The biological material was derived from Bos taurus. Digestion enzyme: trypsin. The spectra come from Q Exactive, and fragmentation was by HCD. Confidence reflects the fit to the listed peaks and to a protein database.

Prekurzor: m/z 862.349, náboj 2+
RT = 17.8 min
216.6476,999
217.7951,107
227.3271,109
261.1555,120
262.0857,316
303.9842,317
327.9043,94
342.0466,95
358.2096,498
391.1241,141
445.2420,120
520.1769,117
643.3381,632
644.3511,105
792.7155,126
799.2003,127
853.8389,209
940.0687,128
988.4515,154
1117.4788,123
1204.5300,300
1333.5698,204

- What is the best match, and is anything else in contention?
  M[+15.9949]NEESEC[+57.0215]ANPTSPNK (almost certain, 99%)

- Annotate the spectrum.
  [(261.1555, "y2+"), (262.0857, "b2+"), (358.2096, "y3+"), (391.1241, "b3+"), (445.2420, "y4+"), (520.1769, "b4+"), (643.3381, "y6+"), (853.8389, "parent-NH3++"), (988.4515, "y9+"), (1117.4788, "y10+"), (1204.5300, "y11+"), (1333.5698, "y12+")]